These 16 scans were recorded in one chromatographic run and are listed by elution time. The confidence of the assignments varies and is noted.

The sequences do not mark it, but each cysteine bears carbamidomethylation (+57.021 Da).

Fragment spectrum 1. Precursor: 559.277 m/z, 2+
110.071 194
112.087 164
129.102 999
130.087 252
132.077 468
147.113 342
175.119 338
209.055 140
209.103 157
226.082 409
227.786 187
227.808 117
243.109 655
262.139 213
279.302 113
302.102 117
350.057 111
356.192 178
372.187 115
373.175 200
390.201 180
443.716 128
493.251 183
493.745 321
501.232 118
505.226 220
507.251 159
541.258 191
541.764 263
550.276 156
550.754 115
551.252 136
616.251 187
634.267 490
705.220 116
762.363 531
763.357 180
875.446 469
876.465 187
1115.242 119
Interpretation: NQLKEDQDK
Conf.: 0.99
Taxon: Mus musculus
Assignments:
m/z 129.102: y1-H2O
m/z 130.087: y1-NH3
m/z 147.113: y1
m/z 226.082: b2-NH3
m/z 243.109: b2
m/z 262.139: y2
m/z 356.192: b3
m/z 372.187: y3-H2O
m/z 373.175: y3-NH3
m/z 390.201: y3
m/z 493.251: y8-H2O^2
m/z 493.745: y8-NH3^2
m/z 501.232: int. KEDQ
m/z 505.226: y4
m/z 550.276: parent-H2O^2
m/z 616.251: y5-H2O
m/z 634.267: y5
m/z 762.363: y6
m/z 875.446: y7

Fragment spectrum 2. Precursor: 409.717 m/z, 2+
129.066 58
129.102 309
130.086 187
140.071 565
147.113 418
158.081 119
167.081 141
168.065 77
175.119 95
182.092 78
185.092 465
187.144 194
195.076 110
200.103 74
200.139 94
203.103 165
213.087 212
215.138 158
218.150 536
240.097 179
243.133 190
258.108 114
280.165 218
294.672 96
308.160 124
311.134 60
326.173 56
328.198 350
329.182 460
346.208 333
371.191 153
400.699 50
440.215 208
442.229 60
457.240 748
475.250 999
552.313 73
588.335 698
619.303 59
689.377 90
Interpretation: ETLEQAK
Conf.: 0.99
Taxon: Mus musculus
Assignments:
m/z 129.102: y1-H2O
m/z 130.086: y1-NH3
m/z 147.113: y1
m/z 187.144: int. TL-CO
m/z 200.103: int. QA
m/z 200.139: y2-H2O
m/z 203.103: a2
m/z 213.087: b2-H2O
m/z 215.138: int. TL
m/z 218.150: y2
m/z 240.097: int. EQ-H2O
m/z 243.133: int. LE
m/z 258.108: int. EQ
m/z 294.672: y5^2
m/z 326.173: b3-H2O
m/z 328.198: y3-H2O
m/z 329.182: y3-NH3
m/z 346.208: y3
m/z 371.191: int. LEQ
m/z 442.229: int. LEQA
m/z 457.240: y4-H2O
m/z 475.250: y4
m/z 588.335: y5
m/z 689.377: y6

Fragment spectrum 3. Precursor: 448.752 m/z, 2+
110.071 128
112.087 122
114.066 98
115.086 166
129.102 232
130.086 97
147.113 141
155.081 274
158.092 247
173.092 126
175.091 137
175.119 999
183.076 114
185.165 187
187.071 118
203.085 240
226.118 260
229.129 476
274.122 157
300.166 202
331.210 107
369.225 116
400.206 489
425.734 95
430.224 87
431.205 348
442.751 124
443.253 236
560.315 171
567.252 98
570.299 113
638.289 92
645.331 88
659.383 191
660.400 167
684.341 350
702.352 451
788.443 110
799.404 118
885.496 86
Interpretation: VLNSNPPR
Conf.: 0.99
Taxon: Mus musculus
Assignments:
m/z 112.087: imm. R-NH3
m/z 158.092: y1-NH3
m/z 175.119: y1
m/z 185.165: a2
m/z 369.225: y3
m/z 570.299: y5
m/z 684.341: y6
Probable co-eluting peptide: VPGAQDGVR, 2+, precursor 449.74. Ions: y3 331.210, y6 645.331, y7 702.352, y8 799.404

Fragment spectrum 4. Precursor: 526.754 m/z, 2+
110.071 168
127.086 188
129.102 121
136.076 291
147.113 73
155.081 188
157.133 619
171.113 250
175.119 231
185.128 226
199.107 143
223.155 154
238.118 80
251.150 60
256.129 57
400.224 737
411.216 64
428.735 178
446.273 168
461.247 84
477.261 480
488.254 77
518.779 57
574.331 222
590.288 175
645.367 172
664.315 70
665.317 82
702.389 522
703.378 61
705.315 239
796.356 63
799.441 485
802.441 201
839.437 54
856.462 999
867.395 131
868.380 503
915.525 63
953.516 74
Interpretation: AIYDETQGR
Conf.: 0.99
Taxon: Mus musculus
Assignments:
m/z 136.076: imm. Y
m/z 157.133: a2
m/z 175.119: y1
m/z 185.128: b2
m/z 461.247: y4
m/z 590.288: y5
m/z 705.315: y6
m/z 868.380: y7

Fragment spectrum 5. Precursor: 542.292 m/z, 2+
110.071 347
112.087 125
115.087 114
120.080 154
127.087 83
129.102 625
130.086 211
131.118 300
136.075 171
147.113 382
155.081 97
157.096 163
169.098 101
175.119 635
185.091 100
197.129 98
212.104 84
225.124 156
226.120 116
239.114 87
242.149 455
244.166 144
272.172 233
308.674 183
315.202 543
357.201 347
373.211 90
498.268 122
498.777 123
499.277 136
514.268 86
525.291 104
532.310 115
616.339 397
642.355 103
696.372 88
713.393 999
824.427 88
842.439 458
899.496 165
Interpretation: SPGPNVAVNTK
Conf.: 0.90
Could also be: LQEPPASSVR, probability 0.05
Taxon: Mus musculus
Assignments (top candidate):
m/z 129.102: y1-H2O
m/z 130.086: y1-NH3
m/z 147.113: y1
m/z 157.096: a2
m/z 185.091: b2
m/z 373.211: y7^2
m/z 498.777: y10^2
m/z 499.277: y10^2 iso1
m/z 532.310: y5
m/z 899.496: y9

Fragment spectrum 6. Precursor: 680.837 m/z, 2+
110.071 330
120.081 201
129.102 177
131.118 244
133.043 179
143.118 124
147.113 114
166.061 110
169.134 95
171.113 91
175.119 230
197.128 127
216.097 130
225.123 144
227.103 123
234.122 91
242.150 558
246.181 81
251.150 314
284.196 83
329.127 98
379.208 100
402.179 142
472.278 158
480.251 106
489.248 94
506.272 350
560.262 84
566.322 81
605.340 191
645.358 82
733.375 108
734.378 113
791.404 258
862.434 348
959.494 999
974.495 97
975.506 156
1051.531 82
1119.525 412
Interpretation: LQCPAGEVPFSR
Conf.: 0.99
Taxon: Mus musculus
Assignments:
m/z 120.081: imm. F
m/z 133.043: imm. C(cam)
m/z 169.134: int. VP-CO
m/z 175.119: y1
m/z 197.128: int. VP
m/z 225.123: b2-NH3
m/z 242.150: b2
m/z 329.127: int. CPA
m/z 402.179: b3
m/z 480.251: y9^2
m/z 489.248: y4-NH3
m/z 506.272: y4
m/z 560.262: y10^2
m/z 605.340: y5
m/z 734.378: y6
m/z 791.404: y7
m/z 862.434: y8
m/z 959.494: y9
m/z 1119.525: y10

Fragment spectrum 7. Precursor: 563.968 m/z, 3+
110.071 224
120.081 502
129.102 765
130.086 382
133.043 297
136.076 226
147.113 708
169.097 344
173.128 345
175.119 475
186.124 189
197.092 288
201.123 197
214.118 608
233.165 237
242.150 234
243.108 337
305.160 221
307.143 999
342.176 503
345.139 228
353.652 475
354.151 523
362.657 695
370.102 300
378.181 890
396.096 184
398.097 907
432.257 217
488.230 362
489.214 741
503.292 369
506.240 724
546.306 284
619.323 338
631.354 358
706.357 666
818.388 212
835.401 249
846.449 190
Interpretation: FIQEVVQSQQAAVSR
Conf.: 0.90
Taxon: Mus musculus
Assignments:
m/z 120.081: imm. F
m/z 175.119: y1
m/z 233.165: a2
m/z 432.257: y4
m/z 503.292: y5
m/z 631.354: y6
m/z 846.449: y8

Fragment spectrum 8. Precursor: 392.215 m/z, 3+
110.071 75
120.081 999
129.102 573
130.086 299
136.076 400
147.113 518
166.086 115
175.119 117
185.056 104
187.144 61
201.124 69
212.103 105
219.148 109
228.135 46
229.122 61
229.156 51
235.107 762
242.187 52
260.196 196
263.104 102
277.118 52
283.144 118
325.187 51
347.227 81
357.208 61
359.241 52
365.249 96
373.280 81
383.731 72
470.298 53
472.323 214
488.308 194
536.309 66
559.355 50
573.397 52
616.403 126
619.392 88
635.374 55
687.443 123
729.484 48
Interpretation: DNDTLKDLLK
Conf.: 0.99
Taxon: Mus musculus
Assignments:
m/z 129.102: y1-H2O
m/z 130.086: y1-NH3
m/z 147.113: y1
m/z 187.144: y3^2
m/z 242.187: y2-H2O
m/z 260.196: y2
m/z 365.249: y6^2
m/z 373.280: y3
m/z 470.298: y4-H2O
m/z 488.308: y4
m/z 616.403: y5
m/z 729.484: y6

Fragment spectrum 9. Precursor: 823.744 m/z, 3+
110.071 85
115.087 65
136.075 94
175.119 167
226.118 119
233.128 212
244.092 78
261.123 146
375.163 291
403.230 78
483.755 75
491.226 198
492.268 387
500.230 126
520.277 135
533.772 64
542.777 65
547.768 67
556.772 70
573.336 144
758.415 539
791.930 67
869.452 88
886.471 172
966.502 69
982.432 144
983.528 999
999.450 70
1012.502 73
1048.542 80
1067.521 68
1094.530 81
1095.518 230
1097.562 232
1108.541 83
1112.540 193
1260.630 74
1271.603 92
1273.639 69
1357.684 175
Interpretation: QM(+15.99)DVTHLTGLPYNPQGQGIVER
Conf.: 0.90
Assignments:
m/z 110.071: imm. H
m/z 136.075: imm. Y
m/z 175.119: y1
m/z 226.118: int. PQ
m/z 233.128: int. PY-CO
m/z 261.123: int. PY
m/z 375.163: int. PYN
m/z 403.230: y3
m/z 483.755: y9-NH3^2
m/z 491.226: b9-H2O^2
m/z 492.268: y9^2
m/z 500.230: b9^2
m/z 547.768: b10-H2O^2
m/z 556.772: b10^2
m/z 573.336: y5
m/z 758.415: y7
m/z 869.452: y8-NH3
m/z 886.471: y8
m/z 966.502: y9-NH3
m/z 982.432: b9-NH3
m/z 983.528: y9
m/z 999.450: b9
m/z 1048.542: b10-CH4SO
m/z 1094.530: b10-H2O
m/z 1095.518: b10-NH3
m/z 1097.562: y10
m/z 1112.540: b10
m/z 1260.630: y11
m/z 1357.684: y12

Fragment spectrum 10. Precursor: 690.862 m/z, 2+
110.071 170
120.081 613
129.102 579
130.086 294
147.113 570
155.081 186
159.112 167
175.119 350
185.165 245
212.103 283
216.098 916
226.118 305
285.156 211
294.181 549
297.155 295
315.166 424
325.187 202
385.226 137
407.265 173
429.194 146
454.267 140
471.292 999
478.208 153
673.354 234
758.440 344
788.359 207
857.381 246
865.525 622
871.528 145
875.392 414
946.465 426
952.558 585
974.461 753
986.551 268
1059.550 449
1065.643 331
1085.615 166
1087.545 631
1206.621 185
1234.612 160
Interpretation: REEIMESVLFK
Conf.: 0.99
Taxon: Mus musculus
Assignments:
m/z 120.081: imm. F
m/z 129.102: y1-H2O
m/z 130.086: y1-NH3
m/z 147.113: y1
m/z 294.181: y2
m/z 407.265: y3
m/z 429.194: b7-H2O^2
m/z 788.359: b6
m/z 857.381: b7-H2O
m/z 875.392: b7
m/z 946.465: a8
m/z 974.461: b8
m/z 1059.550: a9
m/z 1087.545: b9
m/z 1206.621: a10
m/z 1234.612: b10
Probable co-eluting peptide: SQVISPPLAQAIR, 2+, precursor 690.40. Ions: y1 175.119, b2 216.098, b3 315.166, y8 865.525, y9 952.558, y10 1065.643

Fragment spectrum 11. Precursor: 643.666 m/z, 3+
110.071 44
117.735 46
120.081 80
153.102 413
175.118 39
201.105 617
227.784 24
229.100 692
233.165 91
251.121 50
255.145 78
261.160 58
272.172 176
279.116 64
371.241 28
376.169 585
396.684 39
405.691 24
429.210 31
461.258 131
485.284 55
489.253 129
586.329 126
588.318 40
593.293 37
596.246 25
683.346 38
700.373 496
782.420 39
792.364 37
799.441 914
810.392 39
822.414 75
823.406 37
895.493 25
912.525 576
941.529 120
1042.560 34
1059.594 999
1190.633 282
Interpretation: GHDASQITLALGTAASYPR
Conf.: 0.90
Taxon: Mus musculus
Assignments:
m/z 110.071: imm. H
m/z 175.118: y1
m/z 255.145: y2-NH3
m/z 272.172: y2
m/z 396.684: b8-H2O^2
m/z 405.691: b8^2
m/z 593.293: y5
m/z 596.246: b6
m/z 792.364: b8-H2O
m/z 822.414: y8
Probable co-eluting peptide: PMFIVNTNVPR, 2+, precursor 644.35. Ions: b2 229.100, y3 371.241, b3 376.169, y4 485.284, b4 489.253, y5 586.329, b5 588.318, y6 700.373, y7 799.441, y8 912.525, y9 1059.594, y10 1190.633

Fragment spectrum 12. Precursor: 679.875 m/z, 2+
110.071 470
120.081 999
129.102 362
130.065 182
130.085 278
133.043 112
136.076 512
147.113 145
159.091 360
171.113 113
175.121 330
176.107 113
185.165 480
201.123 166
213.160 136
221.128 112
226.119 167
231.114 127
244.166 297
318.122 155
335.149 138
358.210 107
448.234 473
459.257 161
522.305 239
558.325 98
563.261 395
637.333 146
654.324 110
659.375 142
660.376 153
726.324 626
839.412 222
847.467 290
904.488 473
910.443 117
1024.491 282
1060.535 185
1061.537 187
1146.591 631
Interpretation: LVGGQGPIDSFLR
Conf.: 0.99
Taxon: Mus musculus
Assignments:
m/z 120.081: imm. F
m/z 175.121: y1
m/z 185.165: a2
m/z 213.160: b2
m/z 522.305: y4
m/z 637.333: y5
m/z 847.467: y7
m/z 904.488: y8
m/z 1146.591: y11

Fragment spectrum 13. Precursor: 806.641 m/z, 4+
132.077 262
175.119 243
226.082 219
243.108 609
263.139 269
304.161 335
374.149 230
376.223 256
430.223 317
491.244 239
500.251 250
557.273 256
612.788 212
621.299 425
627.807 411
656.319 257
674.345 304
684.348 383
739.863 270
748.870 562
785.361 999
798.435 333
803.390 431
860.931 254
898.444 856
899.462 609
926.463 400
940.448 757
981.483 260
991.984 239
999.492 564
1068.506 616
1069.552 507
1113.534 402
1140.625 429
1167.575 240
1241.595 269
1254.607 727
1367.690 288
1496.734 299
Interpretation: CLRPEELTNQMNQIEISVQHEQLEER
Conf.: 0.99
Taxon: Mus musculus
Assignments:
m/z 175.119: y1
m/z 243.108: int. NQ
m/z 304.161: y2
m/z 374.149: int. NQM
m/z 430.223: b3
m/z 491.244: b8-H2O^2
m/z 500.251: b8^2
m/z 557.273: b9^2
m/z 612.788: b10-NH3^2
m/z 621.299: b10^2
m/z 627.807: y10^2
m/z 656.319: b5
m/z 674.345: y5
m/z 684.348: y11^2
m/z 739.863: y12-H2O^2
m/z 748.870: y12^2
m/z 785.361: b6
m/z 803.390: y6
m/z 860.931: y14-NH3^2
m/z 898.444: b7
m/z 926.463: y15^2
m/z 940.448: y7
m/z 981.483: b8-H2O
m/z 991.984: y16^2
m/z 999.492: b8
m/z 1068.506: y8
m/z 1113.534: b9
m/z 1167.575: y9
m/z 1241.595: b10
m/z 1254.607: y10
m/z 1367.690: y11
m/z 1496.734: y12

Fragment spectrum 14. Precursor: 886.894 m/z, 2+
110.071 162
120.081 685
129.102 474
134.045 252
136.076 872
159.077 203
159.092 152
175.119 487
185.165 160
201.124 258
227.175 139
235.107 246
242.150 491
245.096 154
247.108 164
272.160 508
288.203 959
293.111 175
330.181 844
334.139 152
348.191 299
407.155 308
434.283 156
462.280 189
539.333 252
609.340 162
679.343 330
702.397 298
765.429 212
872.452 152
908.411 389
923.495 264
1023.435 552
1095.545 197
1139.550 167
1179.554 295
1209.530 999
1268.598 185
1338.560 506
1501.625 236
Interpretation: TGLYEWDNDFEDIR
Conf.: 0.99
Taxon: Mus musculus
Assignments:
m/z 120.081: imm. F
m/z 136.076: imm. Y
m/z 159.077: b2
m/z 159.092: imm. W
m/z 175.119: y1
m/z 272.160: b3
m/z 288.203: y2
m/z 293.111: int. YE
m/z 679.343: y5
m/z 908.411: y7
m/z 1023.435: y8
m/z 1338.560: y10
m/z 1501.625: y11

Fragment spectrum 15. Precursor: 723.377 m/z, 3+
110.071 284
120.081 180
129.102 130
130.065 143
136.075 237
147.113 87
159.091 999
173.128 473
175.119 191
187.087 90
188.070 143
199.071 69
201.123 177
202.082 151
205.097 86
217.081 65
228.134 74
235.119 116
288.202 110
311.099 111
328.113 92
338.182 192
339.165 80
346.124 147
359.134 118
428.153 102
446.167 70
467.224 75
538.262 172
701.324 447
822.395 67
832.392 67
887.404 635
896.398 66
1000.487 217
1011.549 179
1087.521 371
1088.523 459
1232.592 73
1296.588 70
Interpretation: ESEIPASTIQTPSYGFSLLK
Conf.: 0.60
Assignments:
m/z 120.081: imm. F
m/z 129.102: y1-H2O
m/z 136.075: imm. Y
m/z 147.113: y1
m/z 199.071: b2-H2O
m/z 217.081: b2
m/z 328.113: b3-H2O
m/z 346.124: b3
m/z 1011.549: y9
Probable co-eluting peptide: DGWSLWYAEYR, 2+, precursor 723.33. Ions: y1 175.119, y2 338.182, b3 359.134, b4 446.167, y3 467.224, y4 538.262, y5 701.324, y6 887.404, y7 1000.487, y8 1087.521

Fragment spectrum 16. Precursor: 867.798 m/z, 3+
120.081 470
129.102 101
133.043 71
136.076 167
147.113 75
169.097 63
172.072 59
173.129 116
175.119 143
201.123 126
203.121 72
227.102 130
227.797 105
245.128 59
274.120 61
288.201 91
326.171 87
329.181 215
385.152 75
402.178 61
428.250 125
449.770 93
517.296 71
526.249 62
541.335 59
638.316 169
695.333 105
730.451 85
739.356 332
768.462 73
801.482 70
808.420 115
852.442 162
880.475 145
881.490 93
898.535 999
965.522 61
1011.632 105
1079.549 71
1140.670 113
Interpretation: SLQVLNLSGNCFQELPASLLELR
Conf.: 0.99
Taxon: Mus musculus
Assignments:
m/z 120.081: imm. F
m/z 133.043: imm. C(cam)
m/z 169.097: int. PA
m/z 172.072: int. GN
m/z 173.129: a2
m/z 175.119: y1
m/z 201.123: b2
m/z 288.201: y2
m/z 329.181: b3
m/z 428.250: b4
m/z 449.770: y8^2
m/z 541.335: b5
m/z 730.451: y6
m/z 768.462: b7
m/z 801.482: y7
m/z 898.535: y8
m/z 1140.670: y10

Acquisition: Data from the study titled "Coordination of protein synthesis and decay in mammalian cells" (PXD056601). Sample organism: Mus musculus. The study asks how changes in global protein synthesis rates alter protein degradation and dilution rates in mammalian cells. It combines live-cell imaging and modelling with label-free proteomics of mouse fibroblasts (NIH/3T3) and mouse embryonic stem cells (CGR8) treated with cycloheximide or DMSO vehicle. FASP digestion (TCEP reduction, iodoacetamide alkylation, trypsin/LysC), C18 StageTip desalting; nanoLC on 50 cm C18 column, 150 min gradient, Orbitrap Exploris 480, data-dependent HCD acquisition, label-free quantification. The enzyme used for digestion was trypsin. Precursors were fragmented using HCD; instrument: Orbitrap Exploris 480.